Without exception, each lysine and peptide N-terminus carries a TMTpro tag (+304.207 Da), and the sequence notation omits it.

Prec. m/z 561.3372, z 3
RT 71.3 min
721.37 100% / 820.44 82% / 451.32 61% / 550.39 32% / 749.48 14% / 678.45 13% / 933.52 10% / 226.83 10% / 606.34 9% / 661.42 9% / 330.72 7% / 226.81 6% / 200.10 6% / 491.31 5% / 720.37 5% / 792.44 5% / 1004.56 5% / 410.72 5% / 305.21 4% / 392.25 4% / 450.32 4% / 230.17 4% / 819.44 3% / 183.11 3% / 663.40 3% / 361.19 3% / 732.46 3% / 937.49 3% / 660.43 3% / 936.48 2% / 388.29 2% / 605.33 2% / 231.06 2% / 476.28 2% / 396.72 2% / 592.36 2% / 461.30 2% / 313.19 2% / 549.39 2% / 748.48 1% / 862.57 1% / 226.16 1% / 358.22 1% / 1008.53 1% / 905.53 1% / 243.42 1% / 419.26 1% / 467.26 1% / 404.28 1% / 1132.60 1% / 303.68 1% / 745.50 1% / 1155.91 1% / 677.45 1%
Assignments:
ion	m/z
y(1)	451.32
y(1)^2	226.16
y(2)	550.39
y(3)	678.45
y(4)	749.48
y(5)	862.57
b(1)	392.25
b(2)	491.31
b(3)	606.34
b(4)	721.37
b(5)	820.44
b(6)	933.52
b(7)	1004.56
y(3)-H2O	660.43
y(3)-NH3	661.42
y(4)-NH3	732.46
a(5)	792.44
a(6)	905.53
int(AQ)	200.10
int(DD)	231.06
int(IAQ)	313.19
tag ion	305.21
Possible identities:
  SVDDVIAQVK - 99%
PTMs: only the fixed ones
Precursor mass error: -0.6 ppm
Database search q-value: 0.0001
Observed mass: 1680.990 Da
Stretches of unproven order: none

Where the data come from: Cleaved with trypsin. These spectra were measured on Orbitrap Fusion Lumos.